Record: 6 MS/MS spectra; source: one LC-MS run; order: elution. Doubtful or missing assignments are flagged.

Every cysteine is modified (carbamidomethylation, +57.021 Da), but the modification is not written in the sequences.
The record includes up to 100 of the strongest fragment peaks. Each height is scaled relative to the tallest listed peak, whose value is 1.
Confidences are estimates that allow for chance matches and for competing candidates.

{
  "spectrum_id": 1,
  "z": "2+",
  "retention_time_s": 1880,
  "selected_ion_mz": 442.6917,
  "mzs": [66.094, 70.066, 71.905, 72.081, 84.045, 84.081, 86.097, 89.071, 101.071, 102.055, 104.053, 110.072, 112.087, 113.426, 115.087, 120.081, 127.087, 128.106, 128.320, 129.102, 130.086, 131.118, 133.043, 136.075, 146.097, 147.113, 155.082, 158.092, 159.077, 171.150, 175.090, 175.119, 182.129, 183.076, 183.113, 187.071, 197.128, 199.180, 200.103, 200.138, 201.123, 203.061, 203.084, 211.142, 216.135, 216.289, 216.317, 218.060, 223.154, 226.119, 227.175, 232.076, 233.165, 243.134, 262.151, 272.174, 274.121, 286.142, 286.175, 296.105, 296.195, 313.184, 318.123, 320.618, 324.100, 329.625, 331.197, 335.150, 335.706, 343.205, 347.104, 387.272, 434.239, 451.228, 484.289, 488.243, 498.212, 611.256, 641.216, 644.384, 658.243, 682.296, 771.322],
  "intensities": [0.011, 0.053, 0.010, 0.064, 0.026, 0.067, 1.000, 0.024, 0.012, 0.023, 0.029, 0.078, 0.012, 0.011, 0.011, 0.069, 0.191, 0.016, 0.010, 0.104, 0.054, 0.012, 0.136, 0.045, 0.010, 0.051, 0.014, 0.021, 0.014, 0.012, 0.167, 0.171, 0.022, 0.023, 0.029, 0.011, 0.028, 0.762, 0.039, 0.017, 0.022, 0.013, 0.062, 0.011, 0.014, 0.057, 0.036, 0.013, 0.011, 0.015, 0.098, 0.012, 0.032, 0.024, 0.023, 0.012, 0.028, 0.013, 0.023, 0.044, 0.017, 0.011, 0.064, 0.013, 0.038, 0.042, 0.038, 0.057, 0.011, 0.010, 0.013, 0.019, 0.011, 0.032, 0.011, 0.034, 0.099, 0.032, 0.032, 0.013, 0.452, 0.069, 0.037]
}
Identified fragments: y1 175.119; a2 175.090; immonium C(cam) 133.043; immonium F 120.081; y5 682.296; b2 203.084; y4 611.256; y3 451.228; immonium M 104.053; b3 274.121; immonium E-H2O 84.045; immonium E 102.055; y1-NH3 158.092; immonium R-NH3 112.087
First choice: AMACFER (probable, 90%)
Modifications: only the fixed ones
Matched intensity: 17%
Backbone bonds with an ion: 4 of 6
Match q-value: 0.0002

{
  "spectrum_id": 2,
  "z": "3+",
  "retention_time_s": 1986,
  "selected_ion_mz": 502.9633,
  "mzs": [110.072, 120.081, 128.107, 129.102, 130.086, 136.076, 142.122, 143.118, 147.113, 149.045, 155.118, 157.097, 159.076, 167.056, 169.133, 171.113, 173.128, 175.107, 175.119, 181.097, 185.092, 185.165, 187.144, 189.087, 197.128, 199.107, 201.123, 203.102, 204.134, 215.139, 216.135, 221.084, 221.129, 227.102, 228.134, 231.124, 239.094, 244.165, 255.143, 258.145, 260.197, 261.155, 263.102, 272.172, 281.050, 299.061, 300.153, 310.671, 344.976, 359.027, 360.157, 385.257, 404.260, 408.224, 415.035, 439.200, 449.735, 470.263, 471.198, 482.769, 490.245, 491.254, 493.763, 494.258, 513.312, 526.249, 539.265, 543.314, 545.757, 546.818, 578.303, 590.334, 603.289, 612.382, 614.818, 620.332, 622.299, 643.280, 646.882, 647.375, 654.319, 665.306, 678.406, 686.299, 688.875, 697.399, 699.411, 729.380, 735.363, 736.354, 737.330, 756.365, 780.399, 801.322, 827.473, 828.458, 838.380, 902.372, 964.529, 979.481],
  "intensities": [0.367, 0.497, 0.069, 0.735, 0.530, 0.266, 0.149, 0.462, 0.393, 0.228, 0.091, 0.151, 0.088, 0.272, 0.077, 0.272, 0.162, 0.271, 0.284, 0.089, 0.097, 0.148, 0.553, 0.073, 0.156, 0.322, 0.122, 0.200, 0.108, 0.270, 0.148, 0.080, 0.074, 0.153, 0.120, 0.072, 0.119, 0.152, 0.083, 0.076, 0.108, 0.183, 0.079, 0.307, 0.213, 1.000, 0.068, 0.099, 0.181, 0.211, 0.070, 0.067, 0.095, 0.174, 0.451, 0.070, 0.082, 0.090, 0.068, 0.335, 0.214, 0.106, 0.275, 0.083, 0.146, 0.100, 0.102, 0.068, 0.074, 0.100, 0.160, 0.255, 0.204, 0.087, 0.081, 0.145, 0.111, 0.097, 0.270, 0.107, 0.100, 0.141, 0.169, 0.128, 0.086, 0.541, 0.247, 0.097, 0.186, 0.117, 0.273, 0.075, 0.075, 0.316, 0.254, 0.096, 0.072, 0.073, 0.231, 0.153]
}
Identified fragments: a2 187.144; y12^2+ 697.399; immonium H 110.072; y8^2+ 482.769; y2 272.172; y1 175.119; b2 215.139; y10^2+ 590.334; y7 827.473; y6 699.411; y8 964.529; b2-H2O 197.128; y4 513.312; y9^2+ 546.818; y5 612.382; y2-NH3 255.143; y3 385.257
First choice: ITLSKHQSVQLPR (secure, 99%)
Modifications: none
Matched intensity: 23%
Backbone bonds with an ion: 12 of 12
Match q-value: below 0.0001
Likely interfering peptide: TTDM[Oxidation]MFGGK (2+, m/z 502.21): y1 147.113; b2 203.102; y2 204.134; y3 261.155; y4 408.224; y5 539.265; y6 686.299; y7 801.322; y8 902.372

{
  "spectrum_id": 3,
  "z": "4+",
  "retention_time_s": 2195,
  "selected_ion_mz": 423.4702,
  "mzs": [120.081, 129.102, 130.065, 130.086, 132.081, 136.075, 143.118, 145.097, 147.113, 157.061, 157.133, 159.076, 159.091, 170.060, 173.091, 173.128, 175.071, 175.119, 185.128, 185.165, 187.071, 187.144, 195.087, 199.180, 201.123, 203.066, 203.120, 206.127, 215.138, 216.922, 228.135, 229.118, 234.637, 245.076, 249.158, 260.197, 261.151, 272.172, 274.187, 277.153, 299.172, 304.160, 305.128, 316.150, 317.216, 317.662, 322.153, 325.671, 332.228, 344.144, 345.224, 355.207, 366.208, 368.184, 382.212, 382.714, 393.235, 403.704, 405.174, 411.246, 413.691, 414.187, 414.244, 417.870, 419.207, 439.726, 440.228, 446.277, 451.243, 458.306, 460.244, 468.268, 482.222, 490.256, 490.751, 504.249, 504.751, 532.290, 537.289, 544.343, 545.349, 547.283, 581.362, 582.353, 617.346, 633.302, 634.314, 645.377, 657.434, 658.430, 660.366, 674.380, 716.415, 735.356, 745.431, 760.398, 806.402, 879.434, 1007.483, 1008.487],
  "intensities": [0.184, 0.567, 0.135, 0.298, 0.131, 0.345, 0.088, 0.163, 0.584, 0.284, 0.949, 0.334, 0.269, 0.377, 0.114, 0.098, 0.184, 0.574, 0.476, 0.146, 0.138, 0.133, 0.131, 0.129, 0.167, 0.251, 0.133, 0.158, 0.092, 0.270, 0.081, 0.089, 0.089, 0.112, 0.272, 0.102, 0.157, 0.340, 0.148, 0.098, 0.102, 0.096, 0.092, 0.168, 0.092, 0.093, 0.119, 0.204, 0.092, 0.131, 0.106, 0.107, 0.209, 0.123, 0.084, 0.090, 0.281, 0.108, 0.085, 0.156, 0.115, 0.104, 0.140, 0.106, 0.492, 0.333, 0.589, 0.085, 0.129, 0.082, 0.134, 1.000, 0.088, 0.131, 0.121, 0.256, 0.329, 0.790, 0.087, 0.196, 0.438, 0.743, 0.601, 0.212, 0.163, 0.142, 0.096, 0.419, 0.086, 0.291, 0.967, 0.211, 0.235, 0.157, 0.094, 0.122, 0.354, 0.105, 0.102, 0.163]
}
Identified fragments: y1 147.113; y1-H2O 129.102; prec-NH3^4+ 419.207; y7^2+ 439.726; y1-NH3 130.086; y8^2+ 504.249; y6^2+ 366.208; y2 261.151; b3 299.172; y8 1007.483
First choice: LQGQEKEM[Oxidation]RSQVNK (probable, 90%)
Modifications: oxidation on M8
Matched intensity: 14%
Backbone bonds with an ion: 6 of 13
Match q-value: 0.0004

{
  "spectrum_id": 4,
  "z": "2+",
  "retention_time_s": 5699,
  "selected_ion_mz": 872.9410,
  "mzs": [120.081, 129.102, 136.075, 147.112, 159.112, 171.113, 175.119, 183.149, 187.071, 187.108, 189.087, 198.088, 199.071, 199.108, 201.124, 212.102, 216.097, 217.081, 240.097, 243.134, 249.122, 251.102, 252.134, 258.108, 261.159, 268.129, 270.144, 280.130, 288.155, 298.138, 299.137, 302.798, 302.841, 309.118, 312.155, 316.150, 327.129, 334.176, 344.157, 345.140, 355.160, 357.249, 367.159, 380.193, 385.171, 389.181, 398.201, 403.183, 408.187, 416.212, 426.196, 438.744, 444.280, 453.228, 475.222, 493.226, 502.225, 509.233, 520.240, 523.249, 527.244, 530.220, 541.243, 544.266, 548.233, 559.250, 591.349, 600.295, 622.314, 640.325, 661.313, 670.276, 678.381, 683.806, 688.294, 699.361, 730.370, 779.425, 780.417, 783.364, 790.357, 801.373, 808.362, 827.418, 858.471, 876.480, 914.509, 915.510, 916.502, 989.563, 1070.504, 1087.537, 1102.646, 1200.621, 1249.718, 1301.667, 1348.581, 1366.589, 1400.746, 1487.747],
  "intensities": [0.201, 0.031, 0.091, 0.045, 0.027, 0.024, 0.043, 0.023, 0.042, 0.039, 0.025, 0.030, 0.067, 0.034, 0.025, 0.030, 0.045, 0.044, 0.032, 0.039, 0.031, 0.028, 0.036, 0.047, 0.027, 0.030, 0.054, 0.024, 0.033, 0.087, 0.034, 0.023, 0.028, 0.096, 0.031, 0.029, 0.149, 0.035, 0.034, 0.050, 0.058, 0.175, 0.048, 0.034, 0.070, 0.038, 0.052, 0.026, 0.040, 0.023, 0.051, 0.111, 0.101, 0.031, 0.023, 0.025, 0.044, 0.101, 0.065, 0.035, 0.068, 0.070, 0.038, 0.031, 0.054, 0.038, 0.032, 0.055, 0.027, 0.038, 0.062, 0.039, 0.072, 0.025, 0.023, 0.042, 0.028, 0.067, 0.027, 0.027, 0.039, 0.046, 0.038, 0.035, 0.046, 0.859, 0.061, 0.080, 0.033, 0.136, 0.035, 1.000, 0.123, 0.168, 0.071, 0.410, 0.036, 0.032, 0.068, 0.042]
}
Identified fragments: y8 1087.537; y10 1301.667; immonium F 120.081; y9 1200.621; b4-H2O 327.129; immonium Y 136.075; y11 1400.746; b6-H2O 527.244; y4 600.295; internal SVT-H2O 270.144; b5-H2O 426.196; b4 345.140; b3 258.108; internal GAS 216.097; y1 175.119; y5 699.361; b2 187.071; internal PYQ 389.181; b7-H2O 640.325; y8-NH3 1070.504; y6 827.418; internal SVT 288.155; b3-H2O 240.097; y3 453.228; y8^2+ 544.266; internal GAS-H2O 198.088
First choice: EGASVTLPYQVFFMR (secure, 99%)
Modifications: none
Matched intensity: 40%
Backbone bonds with an ion: 11 of 14
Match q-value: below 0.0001
Likely interfering peptide: ESVSYLESQQNTFLIPTSFSPLK (3+, m/z 872.45): y1 147.112; b2 217.081; b3 316.150; y3 357.249; b4 403.183; y4 444.280; y5 591.349; y6 678.381; y7 779.425; y8 876.480; y9 989.563; y10 1102.646; y11 1249.718

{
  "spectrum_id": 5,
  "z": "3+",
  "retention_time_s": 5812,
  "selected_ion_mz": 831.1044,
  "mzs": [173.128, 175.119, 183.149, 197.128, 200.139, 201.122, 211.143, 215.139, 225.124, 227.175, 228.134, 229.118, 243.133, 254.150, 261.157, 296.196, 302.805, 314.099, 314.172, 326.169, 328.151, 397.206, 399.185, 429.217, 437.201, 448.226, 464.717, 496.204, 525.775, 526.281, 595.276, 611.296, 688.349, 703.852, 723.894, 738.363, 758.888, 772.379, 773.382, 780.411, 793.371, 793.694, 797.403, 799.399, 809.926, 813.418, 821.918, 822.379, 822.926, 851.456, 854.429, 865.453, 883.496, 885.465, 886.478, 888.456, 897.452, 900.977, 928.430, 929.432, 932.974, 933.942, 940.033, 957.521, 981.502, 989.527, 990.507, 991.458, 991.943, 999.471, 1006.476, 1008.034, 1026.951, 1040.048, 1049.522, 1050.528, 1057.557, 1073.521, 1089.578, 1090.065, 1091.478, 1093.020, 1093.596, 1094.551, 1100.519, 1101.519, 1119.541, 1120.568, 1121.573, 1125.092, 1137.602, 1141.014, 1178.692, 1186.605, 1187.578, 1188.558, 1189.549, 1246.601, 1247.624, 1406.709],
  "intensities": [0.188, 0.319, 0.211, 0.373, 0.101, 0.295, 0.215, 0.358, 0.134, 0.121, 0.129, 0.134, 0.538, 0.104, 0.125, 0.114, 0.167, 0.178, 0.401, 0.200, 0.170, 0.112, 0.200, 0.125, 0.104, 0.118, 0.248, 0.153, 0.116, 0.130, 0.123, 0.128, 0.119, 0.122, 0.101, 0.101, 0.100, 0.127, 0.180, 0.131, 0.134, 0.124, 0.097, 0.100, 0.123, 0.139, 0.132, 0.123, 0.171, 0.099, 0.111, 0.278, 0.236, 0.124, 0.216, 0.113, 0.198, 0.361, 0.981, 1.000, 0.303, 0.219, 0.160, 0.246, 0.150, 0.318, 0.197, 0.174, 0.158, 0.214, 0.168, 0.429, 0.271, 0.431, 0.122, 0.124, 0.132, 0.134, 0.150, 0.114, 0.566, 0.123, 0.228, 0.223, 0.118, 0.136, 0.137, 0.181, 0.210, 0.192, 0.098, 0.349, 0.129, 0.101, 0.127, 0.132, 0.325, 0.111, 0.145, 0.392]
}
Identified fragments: b2 243.133; y18^2+ 1040.048; y18-CH4SO^2+ 1008.034; b3 314.172; y16-CH4SO^2+ 900.977; a2 215.139; y1 175.119; y17^2+ 989.527; y16^2+ 932.974; y15-CH4SO^2+ 865.453; y17-CH4SO^2+ 957.521; y15^2+ 897.452; y20^2+ 1125.092; y19^2+ 1089.578; b2-H2O 225.124; y13^2+ 780.411; y15-H2O^2+ 888.456; y12^2+ 723.894
First choice: LEAVTLASM[Oxidation]LMEENFLRPVGVR (favoured, 65%); alternatively LEAVTLASMLM[Oxidation]EENFLRPVGVR (outside chance, 25%)
The peaks do not settle the modification site.

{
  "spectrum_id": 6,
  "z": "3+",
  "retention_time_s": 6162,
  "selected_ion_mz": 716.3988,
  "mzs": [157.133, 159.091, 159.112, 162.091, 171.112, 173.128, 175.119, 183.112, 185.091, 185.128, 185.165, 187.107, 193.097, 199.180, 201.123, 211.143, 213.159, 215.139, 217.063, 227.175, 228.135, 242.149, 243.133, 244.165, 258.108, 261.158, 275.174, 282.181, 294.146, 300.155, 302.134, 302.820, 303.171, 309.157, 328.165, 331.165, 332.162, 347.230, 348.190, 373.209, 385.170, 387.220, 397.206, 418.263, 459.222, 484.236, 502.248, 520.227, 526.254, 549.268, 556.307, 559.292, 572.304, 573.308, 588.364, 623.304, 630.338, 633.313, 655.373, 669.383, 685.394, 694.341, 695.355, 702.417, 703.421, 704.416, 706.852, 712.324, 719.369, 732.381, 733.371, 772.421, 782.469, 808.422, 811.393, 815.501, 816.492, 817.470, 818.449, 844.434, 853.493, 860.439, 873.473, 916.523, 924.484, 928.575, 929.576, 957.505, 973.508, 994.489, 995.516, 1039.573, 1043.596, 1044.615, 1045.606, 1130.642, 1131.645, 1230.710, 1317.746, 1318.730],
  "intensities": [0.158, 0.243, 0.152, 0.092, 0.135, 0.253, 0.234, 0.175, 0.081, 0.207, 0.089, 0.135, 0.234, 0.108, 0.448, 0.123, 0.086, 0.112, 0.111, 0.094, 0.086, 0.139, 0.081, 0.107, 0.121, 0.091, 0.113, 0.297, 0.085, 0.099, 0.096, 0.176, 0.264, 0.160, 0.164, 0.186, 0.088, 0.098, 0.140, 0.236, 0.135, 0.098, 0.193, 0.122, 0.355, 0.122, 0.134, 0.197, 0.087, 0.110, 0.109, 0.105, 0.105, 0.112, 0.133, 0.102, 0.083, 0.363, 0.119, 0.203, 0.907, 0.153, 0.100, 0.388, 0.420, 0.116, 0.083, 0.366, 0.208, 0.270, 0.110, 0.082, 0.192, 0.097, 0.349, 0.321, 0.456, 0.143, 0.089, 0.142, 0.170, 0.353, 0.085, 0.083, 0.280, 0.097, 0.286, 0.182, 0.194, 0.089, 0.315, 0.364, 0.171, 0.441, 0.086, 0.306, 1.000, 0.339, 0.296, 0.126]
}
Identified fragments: y5 712.324; b10 1039.573; y6 811.393; y8 995.516; y7 924.484; immonium W 159.091; b6 669.383; y3 397.206; b7 782.469; b5 556.307; y4 526.254
First choice: KEVQALIAEGIALVWESYK (probable, 90%)
Modifications: none
Matched intensity: 14%
Backbone bonds with an ion: 10 of 18
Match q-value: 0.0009
Likely interfering peptide: ISVSDLINGIASLK (2+, m/z 715.42): b2 201.123; y3 347.230; b4 387.220; y4 418.263; b5 502.248; y6 588.364; y9 928.575; y11 1130.642

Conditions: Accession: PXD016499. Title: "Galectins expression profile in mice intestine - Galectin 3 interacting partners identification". Derived from Mus musculus. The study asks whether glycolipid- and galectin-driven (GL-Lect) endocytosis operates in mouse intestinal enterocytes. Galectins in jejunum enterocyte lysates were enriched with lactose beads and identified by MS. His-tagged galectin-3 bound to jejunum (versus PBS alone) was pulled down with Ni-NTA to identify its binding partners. Sample details: strain: C57BL/6; material: jejunum enterocytes. Proteolysis: trypsin. Fragment ions were generated by HCD.